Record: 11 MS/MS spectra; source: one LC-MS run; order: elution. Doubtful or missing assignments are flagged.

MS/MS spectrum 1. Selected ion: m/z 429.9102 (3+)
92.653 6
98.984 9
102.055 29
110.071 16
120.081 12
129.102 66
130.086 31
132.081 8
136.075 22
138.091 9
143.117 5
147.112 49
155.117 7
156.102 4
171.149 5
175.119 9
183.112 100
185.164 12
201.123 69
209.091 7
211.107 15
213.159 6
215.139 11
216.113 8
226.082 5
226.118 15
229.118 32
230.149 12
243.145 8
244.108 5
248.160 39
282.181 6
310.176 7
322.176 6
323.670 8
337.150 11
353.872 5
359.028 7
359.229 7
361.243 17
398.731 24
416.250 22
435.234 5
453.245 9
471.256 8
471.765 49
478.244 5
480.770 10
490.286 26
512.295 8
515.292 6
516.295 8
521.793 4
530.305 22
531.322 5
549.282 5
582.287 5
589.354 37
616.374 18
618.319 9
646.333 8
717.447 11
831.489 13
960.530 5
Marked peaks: a2 (201.123), y1-H2O (129.102), y8-H2O 2+ (471.765), y1 (147.112), y2 (248.160), y5 (589.354), b2 (229.118), y1-NH3 (130.086), a1 (102.055), y4 (490.286), y7 2+ (416.250), y9 2+ (530.305), y3 (361.243), b2-H2O (211.107), y7 (831.489), y2-H2O (230.149), internal IT (215.139), y6 (717.447), y8 2+ (480.770), internal NK (243.145), internal VENK (471.256), y6 2+ (359.229), b3-H2O (310.176), y8 (960.530), y9 3+ (353.872), y9-NH3 2+ (521.793)
Match: EVVENKVEITK 99%
PTMs: none
Precursor mass error: +0.5 ppm
Explained intensity: 59%
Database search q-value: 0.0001
Residues the ladder does not order: E1-V2

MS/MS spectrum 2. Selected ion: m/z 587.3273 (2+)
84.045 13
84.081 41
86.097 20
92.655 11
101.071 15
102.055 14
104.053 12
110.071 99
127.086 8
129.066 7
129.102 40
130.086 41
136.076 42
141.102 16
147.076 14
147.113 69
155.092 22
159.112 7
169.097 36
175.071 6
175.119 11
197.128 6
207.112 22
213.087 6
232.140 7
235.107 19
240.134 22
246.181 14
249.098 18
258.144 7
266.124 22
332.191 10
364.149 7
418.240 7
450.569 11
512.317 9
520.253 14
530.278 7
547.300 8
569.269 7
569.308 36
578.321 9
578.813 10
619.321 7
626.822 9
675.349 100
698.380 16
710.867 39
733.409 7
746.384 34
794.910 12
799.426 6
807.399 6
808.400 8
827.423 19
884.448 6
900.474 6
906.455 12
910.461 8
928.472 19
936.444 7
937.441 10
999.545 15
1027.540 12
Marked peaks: y1 (147.113), immonium K-NH3 (84.081), y1-NH3 (130.086), y1-H2O (129.102), immonium L/I (86.097), b7 (827.423), b8 (928.472), b6 (698.380), a9 (999.545), y2 (246.181), immonium E (102.055), immonium E-H2O (84.045), b9 (1027.540), p-NH3 2+ (578.813), b4 (512.317), p-H2O 2+ (578.321), b8-H2O (910.461), a7 (799.426), a8 (900.474)
Match: RLLEGEETVK 99%
PTMs: none
Precursor mass error: -0.0 ppm
Explained intensity: 32%
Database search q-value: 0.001
Taxon: Sparus aurata
Residues the ladder does not order: R1-E4, G5-E6

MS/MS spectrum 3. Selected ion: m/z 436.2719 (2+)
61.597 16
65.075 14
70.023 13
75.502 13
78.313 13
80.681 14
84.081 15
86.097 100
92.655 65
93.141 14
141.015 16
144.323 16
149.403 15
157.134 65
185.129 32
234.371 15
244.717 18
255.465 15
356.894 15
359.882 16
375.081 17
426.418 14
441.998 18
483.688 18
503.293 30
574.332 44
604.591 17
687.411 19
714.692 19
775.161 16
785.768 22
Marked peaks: immonium L/I (86.097), a2 (157.134), y5 (574.332), b2 (185.129), y4 (503.293), y6 (687.411), immonium K-NH3 (84.081)
Match: ALLAEAKR 90%
PTMs: none
Precursor mass error: +0.6 ppm
Explained intensity: 42%
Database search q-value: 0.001
Taxon: Sparus aurata
Residues the ladder does not order: A1-L2, E5-R8

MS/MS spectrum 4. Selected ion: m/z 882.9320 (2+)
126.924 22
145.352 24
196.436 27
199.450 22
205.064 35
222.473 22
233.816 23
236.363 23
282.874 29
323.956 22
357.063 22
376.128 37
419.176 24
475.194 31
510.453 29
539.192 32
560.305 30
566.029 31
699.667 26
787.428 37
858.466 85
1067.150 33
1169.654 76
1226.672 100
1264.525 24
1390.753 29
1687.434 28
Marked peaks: y12 (1226.672), y8 (858.466), y11 (1169.654), y7 (787.428), b4 (376.128), b2 (205.064), b5 (539.192), b5-CH4SO (475.194), y5 (560.305)
Match: M[+15.9949]GGNYGPTIAVQNEAVK 90%
PTMs: oxidation on M1
Precursor mass error: -1.0 ppm
Explained intensity: 50%
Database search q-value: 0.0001
Taxon: Sparus aurata
Residues the ladder does not order: M1-G2, G3-N4, P7-I9, V11-Q12, N13-K17

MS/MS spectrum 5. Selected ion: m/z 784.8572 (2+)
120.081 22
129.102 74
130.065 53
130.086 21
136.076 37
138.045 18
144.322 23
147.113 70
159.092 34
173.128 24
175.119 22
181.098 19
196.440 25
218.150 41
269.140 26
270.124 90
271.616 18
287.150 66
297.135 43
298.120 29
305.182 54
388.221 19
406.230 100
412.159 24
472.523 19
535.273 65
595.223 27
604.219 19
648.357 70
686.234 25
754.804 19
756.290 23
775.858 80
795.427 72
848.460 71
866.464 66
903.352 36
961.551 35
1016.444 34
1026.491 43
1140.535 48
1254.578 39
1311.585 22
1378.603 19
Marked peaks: y4 (406.230), p-H2O 2+ (775.858), y1-H2O (129.102), y7 (795.427), y8-H2O (848.460), y6 (648.357), y1 (147.113), y8 (866.464), a2 (287.150), y5 (535.273), y3 (305.182), y10 (1140.535), b2-H2O (297.135), y9 (1026.491), y2 (218.150), y11 (1254.578), b7-H2O (903.352), b8-H2O (1016.444), immonium W (159.092), b2-NH3 (298.120), b5-NH3 (686.234), b3-NH3 (412.159), b6-H2O (756.290), immonium F (120.081), y1-NH3 (130.086), y4-H2O (388.221)
Match: QWNNC[+57.0215]AFLETSAK 90%
PTMs: carbamidomethylation on C5
Precursor mass error: -5.8 ppm
Explained intensity: 71%
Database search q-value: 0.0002
Taxon: Sparus aurata
Residues the ladder does not order: Q1-W2

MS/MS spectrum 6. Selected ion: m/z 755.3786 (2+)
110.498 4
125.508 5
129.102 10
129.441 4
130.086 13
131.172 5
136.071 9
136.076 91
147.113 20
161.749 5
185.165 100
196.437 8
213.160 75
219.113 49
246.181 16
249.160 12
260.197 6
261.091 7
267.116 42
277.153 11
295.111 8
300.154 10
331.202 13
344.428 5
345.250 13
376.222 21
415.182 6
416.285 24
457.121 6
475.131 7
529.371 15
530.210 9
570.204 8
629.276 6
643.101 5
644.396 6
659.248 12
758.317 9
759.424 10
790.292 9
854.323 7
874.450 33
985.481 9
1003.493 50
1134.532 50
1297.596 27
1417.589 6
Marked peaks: a2 (185.165), immonium Y (136.076), b2 (213.160), y9 (1003.493), y10 (1134.532), internal YM-CO (267.116), y8 (874.450), y11 (1297.596), y4 (416.285), b3 (376.222), y1 (147.113), y2 (246.181), y5 (529.371), y3 (345.250), y1-NH3 (130.086), internal LY-CO (249.160), internal LY (277.153), y1-H2O (129.102), internal DIA (300.154), y7 (759.424), y9-H2O (985.481), internal YM (295.111), internal ME (261.091), internal EDDD (475.131), y6 (644.396), internal DDIA (415.182)
Match: VLYMEDDDIAVVK 99%
PTMs: none
Precursor mass error: -0.4 ppm
Explained intensity: 78%
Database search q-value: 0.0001
Taxon: Sparus aurata
Residues the ladder does not order: V1-L2

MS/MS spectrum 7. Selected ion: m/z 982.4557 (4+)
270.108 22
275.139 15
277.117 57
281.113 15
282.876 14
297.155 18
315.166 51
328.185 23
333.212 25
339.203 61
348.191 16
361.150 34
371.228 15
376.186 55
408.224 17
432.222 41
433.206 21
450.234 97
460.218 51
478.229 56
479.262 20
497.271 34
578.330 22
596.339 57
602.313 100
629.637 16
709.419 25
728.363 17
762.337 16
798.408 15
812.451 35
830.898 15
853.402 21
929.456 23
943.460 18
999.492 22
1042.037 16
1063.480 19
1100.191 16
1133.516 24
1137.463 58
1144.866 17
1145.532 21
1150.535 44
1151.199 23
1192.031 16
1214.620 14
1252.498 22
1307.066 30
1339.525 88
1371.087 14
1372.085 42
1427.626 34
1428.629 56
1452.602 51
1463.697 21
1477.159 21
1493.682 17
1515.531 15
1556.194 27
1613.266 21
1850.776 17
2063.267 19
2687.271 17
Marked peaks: y6 (602.313), a5 (450.234), y13 (1339.525), internal PQL (339.203), y11 (1137.463), internal PQLSAV (596.339), b5 (478.229), b4 (315.166), b5-H2O (460.218), y14 (1452.602), y34 3+ (1150.535), internal PQLSA (497.271), y28 2+ (1427.626), y31 2+ (1556.194), y3 (333.212), y23 2+ (1133.516), y12 (1252.498), internal PGD (270.108), y29 2+ (1477.159), b4-H2O (297.155), y7 (762.337), b8-H2O (798.408), internal LSAV (371.228), y27 2+ (1371.087)
Match: TGVGYPQLSAVIEC[+57.0215]ADAAHGLGGHIISDGGC[+57.0215]TC[+57.0215]PGDVSK 90%
PTMs: carbamidomethylation on C14, carbamidomethylation on C31 and carbamidomethylation on C33
Precursor mass error: -2.5 ppm
Explained intensity: 52%
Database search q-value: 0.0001
Taxon: Sparus aurata
Residues the ladder does not order: T1-G4, P6-L8, S9-A10, E13-D16, A17-I25, G29-T32, P34-D36, V37-K39

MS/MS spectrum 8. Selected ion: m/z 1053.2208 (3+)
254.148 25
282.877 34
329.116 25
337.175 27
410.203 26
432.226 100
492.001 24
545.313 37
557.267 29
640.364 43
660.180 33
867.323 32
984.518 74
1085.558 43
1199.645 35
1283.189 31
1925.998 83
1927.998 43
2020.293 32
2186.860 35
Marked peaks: y4 (432.226), y18 (1925.998), y9 (984.518), y12-H2O 2+ (640.364), y10 (1085.558), y5 (545.313), y24 2+ (1283.189)
Match: TGSFSLPVSVEKPPPSYSVLTPDVQLPGMK 60%

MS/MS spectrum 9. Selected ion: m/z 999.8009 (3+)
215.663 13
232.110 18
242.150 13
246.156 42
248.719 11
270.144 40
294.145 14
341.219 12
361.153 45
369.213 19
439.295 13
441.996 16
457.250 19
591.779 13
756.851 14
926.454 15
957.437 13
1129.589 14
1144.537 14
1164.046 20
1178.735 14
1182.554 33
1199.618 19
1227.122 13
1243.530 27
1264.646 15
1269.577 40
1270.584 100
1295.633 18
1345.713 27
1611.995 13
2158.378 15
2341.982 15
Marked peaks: b3 (361.153), y2 (246.156), y22 2+ (1269.577), y10 (1182.554), y11 (1295.633), y16 2+ (926.454), y10 2+ (591.779), y8 (957.437)
Match: SLC[+57.0215]VPDDLMDRGLDDLPQSFYAQDAR 90%
PTMs: carbamidomethylation on C3
Precursor mass error: +5.5 ppm
Explained intensity: 30%
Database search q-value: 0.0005
Taxon: Sparus aurata
Residues the ladder does not order: S1-C3, P5-D10, R11-D15, P17-Q18, S19-D24, A25-R26

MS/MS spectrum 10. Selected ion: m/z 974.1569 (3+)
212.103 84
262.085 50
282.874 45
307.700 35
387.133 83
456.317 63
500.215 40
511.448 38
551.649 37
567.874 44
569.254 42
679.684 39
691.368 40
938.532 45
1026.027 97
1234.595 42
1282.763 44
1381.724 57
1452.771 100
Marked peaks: y14 (1452.771), y19 2+ (1026.027), internal PC[+57.0215]E (387.133), y13 (1381.724), y8 (938.532), internal PNLED (569.254), internal LPC[+57.0215]E (500.215), y13 2+ (691.368)
Match: TSPNLEDLPC[+57.0215]ELVAGEGSIHEELLGLK 60%

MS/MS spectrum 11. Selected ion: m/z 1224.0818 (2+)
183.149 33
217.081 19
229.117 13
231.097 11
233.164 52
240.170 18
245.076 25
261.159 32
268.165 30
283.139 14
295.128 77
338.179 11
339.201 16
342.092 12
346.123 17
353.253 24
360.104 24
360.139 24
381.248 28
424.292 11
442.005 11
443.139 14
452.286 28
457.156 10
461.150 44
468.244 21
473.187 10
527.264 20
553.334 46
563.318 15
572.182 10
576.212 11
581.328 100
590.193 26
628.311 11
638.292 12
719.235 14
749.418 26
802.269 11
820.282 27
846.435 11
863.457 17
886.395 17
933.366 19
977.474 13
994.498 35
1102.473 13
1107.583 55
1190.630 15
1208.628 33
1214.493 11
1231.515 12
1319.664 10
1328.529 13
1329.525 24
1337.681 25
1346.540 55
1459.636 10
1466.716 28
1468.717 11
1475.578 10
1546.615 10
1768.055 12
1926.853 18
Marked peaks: b6 (581.328), y2 (295.128), b11 (1107.583), internal LF-CO (233.164), a6 (553.334), internal TDED (461.150), b10 (994.498), b12 (1208.628), internal LF (261.159), b3 (268.165), b5 (452.286), b14 (1466.716), b4 (381.248), b8 (749.418), internal DE (245.076), b13 (1337.681), a4 (353.253), internal TEE (360.139), internal DED (360.104), internal PANML (527.264), internal TD (217.081), a3 (240.170), b18 (1926.853), internal ETD (346.123), b9 (863.457), internal GPIA (339.201), b12-H2O (1190.630), b6-H2O (563.318), internal PAN (283.139), b10-NH3 (977.474), internal DL (229.117), internal DED-H2O (342.092), b9-NH3 (846.435), internal PANMLT (628.311), a5 (424.292), internal TE (231.097), internal DEDL (473.187), b13-H2O (1319.664)
Match: LGPIAEPANMLTEETDEDLLFE 99%
PTMs: none
Precursor mass error: +1.2 ppm
Explained intensity: 70%
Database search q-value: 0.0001
Taxon: Sparus aurata
Residues the ladder does not order: L1-P3, P7-A8, T15-D18, F21-E22

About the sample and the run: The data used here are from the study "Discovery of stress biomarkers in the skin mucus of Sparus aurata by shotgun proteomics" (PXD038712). Sample from Sparus aurata. Experimental condition: material: skin mucus; treatment: hypoxia. The protease here was trypsin. Note that the instrument was Q Exactive.